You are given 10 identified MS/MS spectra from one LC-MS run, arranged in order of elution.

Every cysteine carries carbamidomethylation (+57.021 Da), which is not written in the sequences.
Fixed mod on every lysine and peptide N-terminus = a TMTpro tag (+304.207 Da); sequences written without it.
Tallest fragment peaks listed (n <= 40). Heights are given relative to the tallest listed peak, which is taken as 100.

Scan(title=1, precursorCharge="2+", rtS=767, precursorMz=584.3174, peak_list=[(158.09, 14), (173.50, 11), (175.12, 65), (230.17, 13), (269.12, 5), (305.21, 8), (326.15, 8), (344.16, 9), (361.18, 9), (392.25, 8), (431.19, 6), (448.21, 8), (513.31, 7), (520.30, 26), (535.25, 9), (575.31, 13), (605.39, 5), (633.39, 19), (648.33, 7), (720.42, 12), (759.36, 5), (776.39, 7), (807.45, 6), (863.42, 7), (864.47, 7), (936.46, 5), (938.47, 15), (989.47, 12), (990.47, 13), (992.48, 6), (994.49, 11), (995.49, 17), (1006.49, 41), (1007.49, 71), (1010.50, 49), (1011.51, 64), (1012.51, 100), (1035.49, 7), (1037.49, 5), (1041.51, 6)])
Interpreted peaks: y1-NH3 = 158.09, y1 = 175.12, tag ion = 305.21, y3-NH3 = 344.16, y3 = 361.18, b1 = 392.25, y4-NH3 = 431.19, y4 = 448.21, b2 = 520.30, y5 = 535.25, parent-H2O^2 = 575.31, a3 = 605.39, b3 = 633.39, y6 = 648.33, b4 = 720.42, y7-NH3 = 759.36, y7 = 776.39, b5 = 807.45, b6 = 864.47
Best match: SQLSSGER
Confidence in the match: 0.99

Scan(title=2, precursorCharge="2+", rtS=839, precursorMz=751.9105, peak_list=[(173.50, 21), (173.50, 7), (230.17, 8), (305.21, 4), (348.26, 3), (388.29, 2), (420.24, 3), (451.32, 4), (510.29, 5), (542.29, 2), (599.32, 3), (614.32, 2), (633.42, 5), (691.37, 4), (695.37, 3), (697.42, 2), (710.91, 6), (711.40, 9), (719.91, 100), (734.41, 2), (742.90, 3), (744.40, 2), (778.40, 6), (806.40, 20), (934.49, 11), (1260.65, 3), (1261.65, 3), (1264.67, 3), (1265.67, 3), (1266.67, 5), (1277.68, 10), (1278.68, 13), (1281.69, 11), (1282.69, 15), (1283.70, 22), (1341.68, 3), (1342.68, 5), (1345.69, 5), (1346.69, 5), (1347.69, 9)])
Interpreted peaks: tag ion = 305.21, b1 = 420.24, y1 = 451.32, y6-CH4SO^2 = 510.29, y6^2 = 542.29, y3-CH4SO = 633.42, b3 = 691.37, y3 = 697.42, parent-CH4SO^2 = 719.91, parent-H2O^2 = 742.90, a4 = 778.40, b4 = 806.40
Best match: DRDDM(ox)VK
Confidence in the match: 0.90

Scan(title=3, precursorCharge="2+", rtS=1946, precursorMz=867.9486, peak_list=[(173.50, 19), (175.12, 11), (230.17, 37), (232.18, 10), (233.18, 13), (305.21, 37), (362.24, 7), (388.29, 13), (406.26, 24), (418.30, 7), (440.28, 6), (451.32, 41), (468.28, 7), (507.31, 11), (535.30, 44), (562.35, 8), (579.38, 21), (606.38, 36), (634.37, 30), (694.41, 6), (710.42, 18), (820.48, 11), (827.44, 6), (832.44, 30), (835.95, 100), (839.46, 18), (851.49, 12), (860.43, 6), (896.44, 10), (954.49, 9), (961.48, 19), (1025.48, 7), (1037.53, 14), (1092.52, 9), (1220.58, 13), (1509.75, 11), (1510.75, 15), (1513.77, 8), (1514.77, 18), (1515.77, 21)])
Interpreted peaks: tag ion = 305.21, b1 = 406.26, y1 = 451.32, a2 = 507.31, b2 = 535.30, y2-NH3 = 562.35, y2 = 579.38, a3 = 606.38, b3 = 634.37, y3 = 710.42, b5-CH4SO = 832.44, parent-CH4SO^2 = 835.95, y4 = 839.46, b5 = 896.44, y5 = 954.49, b6-CH4SO = 961.48, b6 = 1025.48, y6-CH4SO = 1037.53, b7-CH4SO = 1092.52, b8-CH4SO = 1220.58
Best match: TEVM(ox)DEMQK
Confidence in the match: 0.99

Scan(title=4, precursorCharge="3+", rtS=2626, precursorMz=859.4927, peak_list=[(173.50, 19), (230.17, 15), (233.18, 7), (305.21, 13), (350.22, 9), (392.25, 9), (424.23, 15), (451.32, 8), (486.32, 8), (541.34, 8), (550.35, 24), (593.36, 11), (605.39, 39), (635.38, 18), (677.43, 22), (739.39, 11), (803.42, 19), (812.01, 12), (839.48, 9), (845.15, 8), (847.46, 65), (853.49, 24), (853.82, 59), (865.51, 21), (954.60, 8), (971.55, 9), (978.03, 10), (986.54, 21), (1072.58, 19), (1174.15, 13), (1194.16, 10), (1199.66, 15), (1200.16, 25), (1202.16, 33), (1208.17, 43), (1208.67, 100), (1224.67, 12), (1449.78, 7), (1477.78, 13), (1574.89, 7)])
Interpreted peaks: tag ion = 305.21, b1 = 392.25, b5^2 = 424.23, y1 = 451.32, y6^2 = 486.32, y7^2 = 550.35, y3 = 605.39, b3 = 635.38, b11^2 = 739.39, b12^2 = 803.42, b5 = 847.46, parent-H2O^3 = 853.49, parent-NH3^3 = 853.82, y13^2 = 865.51, y6-NH3 = 954.60, y15^2 = 971.55, b15-NH3^2 = 978.03, b15^2 = 986.54, a11 = 1449.78, b11 = 1477.78
Best match: SSRPDTLLSSEQPLRPGK
Confidence in the match: 0.90

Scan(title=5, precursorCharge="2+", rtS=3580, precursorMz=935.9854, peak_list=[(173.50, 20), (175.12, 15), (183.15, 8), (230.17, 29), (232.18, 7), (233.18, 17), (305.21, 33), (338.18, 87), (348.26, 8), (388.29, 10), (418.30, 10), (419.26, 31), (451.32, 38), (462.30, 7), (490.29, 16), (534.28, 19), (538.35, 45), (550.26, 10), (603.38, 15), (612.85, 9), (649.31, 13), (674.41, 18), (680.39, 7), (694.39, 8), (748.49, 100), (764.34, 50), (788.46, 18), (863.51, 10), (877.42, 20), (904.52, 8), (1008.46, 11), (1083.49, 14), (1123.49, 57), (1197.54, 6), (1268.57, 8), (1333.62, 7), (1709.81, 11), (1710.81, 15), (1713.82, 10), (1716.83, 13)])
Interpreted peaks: tag ion = 305.21, b1 = 419.26, y1 = 451.32, b2 = 534.28, y2 = 538.35, b3 = 649.31, y4 = 748.49, b4 = 764.34, y5 = 863.51, b5 = 877.42, b6 = 1008.46, b7 = 1123.49, b9 = 1333.62
Best match: NDDDIMDPISK
Confidence in the match: 0.99
Probably co-isolated: NALANPLYCPDYR/2 at m/z 935.97, with y1 = 175.12, y2 = 338.18, b2 = 490.29, y4 = 550.26, b3 = 603.38, b4 = 674.41, b5 = 788.46, y8 = 1083.49, y9 = 1197.54, y10 = 1268.57

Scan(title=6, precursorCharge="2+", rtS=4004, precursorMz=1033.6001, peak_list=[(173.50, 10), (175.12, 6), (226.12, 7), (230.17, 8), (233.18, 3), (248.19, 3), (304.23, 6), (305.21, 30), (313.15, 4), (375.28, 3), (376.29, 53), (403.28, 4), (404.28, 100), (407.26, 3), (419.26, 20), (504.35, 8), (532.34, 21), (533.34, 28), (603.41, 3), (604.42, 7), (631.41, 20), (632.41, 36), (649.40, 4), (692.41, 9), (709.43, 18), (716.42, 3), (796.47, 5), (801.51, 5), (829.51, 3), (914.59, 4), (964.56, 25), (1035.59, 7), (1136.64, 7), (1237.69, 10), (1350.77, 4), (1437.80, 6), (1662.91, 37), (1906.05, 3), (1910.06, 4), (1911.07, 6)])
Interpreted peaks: y1 = 175.12, int. PQ = 226.12, tag ion = 305.21, int. PQS = 313.15, a1 = 376.29, b1 = 404.28, int. PPVL = 407.26, y6-NH3 = 692.41, y6 = 709.43, b4 = 716.42, y7 = 796.47, b5 = 829.51, y9 = 964.56, y10 = 1035.59, y11 = 1136.64, y12 = 1237.69, y13 = 1350.77, y14 = 1437.80, y16 = 1662.91
Best match: VPQSLTTAPASPPVLQR
Confidence in the match: 0.99

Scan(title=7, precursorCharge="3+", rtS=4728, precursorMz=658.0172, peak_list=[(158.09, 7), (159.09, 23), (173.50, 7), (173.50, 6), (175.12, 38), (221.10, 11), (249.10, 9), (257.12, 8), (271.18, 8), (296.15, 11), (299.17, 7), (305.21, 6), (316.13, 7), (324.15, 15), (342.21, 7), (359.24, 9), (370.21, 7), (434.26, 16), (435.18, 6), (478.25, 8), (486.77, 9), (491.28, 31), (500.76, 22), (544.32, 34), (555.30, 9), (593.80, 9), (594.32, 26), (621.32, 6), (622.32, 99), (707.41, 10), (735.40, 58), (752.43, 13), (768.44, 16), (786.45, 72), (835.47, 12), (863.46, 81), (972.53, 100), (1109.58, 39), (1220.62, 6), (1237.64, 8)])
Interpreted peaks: y1-NH3 = 158.09, imm W = 159.09, y1 = 175.12, int. GQA = 257.12, y2-NH3 = 271.18, int. HW-CO = 296.15, int. LGQ = 299.17, tag ion = 305.21, int. WE = 316.13, int. HW = 324.15, y3-NH3 = 342.21, y3 = 359.24, int. LGQA = 370.21, b1 = 434.26, y8-NH3^2 = 478.25, y8^2 = 486.77, b2 = 491.28, b6^2 = 500.76, y5 = 544.32, y9^2 = 555.30, b7^2 = 593.80, a3 = 594.32, b3 = 622.32, a4 = 707.41, b4 = 735.40, y7-H2O = 768.44, y7 = 786.45, a5 = 835.47, b5 = 863.46, y8 = 972.53, y9 = 1109.58, y10-NH3 = 1220.62, y10 = 1237.64
Best match: EGMLQHWELGQALR
Confidence in the match: 0.99

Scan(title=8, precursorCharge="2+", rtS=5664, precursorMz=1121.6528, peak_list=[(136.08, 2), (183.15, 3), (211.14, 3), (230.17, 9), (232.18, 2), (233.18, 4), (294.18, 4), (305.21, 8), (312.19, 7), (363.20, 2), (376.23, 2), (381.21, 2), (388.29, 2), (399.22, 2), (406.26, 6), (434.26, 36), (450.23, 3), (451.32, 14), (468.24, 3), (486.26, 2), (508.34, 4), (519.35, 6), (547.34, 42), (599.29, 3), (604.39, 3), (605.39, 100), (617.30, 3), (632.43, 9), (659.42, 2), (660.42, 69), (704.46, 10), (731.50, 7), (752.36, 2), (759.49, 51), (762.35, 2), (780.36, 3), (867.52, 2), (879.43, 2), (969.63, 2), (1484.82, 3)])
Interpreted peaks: imm Y = 136.08, int. PL-CO = 183.15, int. PL = 211.14, int. PLT-H2O = 294.18, tag ion = 305.21, int. PLT = 312.19, int. PLTS = 399.22, a1 = 406.26, b1 = 434.26, y1 = 451.32, int. PLTSS = 486.26, y2 = 508.34, a2 = 519.35, b2 = 547.34, y3 = 605.39, int. PLTSSM = 617.30, a3 = 632.43, b3 = 660.42, y4 = 704.46, a4 = 731.50, b4 = 759.49, y5 = 867.52, b6 = 969.63
Best match: ELLVPLTSSMYVPGK
Confidence in the match: 0.99

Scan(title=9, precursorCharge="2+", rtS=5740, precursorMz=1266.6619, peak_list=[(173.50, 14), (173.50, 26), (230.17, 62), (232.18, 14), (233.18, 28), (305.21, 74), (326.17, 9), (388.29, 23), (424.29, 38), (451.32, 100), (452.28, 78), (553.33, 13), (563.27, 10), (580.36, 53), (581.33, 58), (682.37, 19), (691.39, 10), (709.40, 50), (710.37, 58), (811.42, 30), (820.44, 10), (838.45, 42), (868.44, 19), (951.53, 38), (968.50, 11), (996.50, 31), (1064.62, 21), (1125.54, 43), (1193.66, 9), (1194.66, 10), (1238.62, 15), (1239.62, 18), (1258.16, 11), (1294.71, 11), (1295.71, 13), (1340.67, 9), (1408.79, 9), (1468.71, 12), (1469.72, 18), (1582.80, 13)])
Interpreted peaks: tag ion = 305.21, a1 = 424.29, y1 = 451.32, b1 = 452.28, a2 = 553.33, y2 = 580.36, b2 = 581.33, a3 = 682.37, y3-H2O = 691.39, y3 = 709.40, b3 = 710.37, b4 = 811.42, y4-H2O = 820.44, y4 = 838.45, b5 = 868.44, y5 = 951.53, a6 = 968.50, b6 = 996.50, y6 = 1064.62, b7 = 1125.54, y7 = 1193.66, y7 isotope = 1194.66, b8 = 1238.62, b8 isotope = 1239.62, parent-NH3^2 = 1258.16, y8 = 1294.71, y8 isotope = 1295.71, b10 = 1468.71, b10 isotope = 1469.72
Best match: FEETGQELTELLEEEK
Confidence in the match: 0.99

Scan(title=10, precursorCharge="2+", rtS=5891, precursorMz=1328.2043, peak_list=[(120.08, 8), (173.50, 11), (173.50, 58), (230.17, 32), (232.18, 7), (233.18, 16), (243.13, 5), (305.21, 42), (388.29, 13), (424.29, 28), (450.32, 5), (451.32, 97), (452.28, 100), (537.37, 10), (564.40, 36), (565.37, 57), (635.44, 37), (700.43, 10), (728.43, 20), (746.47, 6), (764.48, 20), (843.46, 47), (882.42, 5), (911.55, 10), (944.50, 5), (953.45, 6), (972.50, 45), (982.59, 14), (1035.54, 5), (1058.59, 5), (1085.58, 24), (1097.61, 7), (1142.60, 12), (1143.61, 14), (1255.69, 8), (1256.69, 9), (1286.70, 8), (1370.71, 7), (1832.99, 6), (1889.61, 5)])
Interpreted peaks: imm F = 120.08, int. EL = 243.13, tag ion = 305.21, a1 = 424.29, y1 = 451.32, b1 = 452.28, a2 = 537.37, y2 = 564.40, b2 = 565.37, y3 = 635.44, a3 = 700.43, b3 = 728.43, y4-H2O = 746.47, y4 = 764.48, b4 = 843.46, y5 = 911.55, a5 = 944.50, b5 = 972.50, y6 = 982.59, b6 = 1085.58, y7 = 1097.61, b7 = 1142.60, b7 isotope = 1143.61, b8 = 1255.69, b8 isotope = 1256.69, b9 = 1370.71
Best match: FLYDELGLDSTDAFEALK
Confidence in the match: 0.99

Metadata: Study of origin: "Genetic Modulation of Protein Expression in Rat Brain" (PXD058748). Organism(s): Rattus norvegicus. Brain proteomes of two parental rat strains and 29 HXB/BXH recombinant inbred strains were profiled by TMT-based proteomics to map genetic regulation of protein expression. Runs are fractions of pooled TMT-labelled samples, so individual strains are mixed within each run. Whole brain lysed in urea, Lys-C and trypsin digestion, 11-plex or 16-plex TMT labelling, offline basic reversed-phase fractionation, acidic LC-MS/MS on Orbitrap Fusion. Recorded for this sample: material: whole brain. Enzyme used for proteolysis: trypsin. The mass spectrometer used was Orbitrap Fusion, with HCD as the fragmentation method.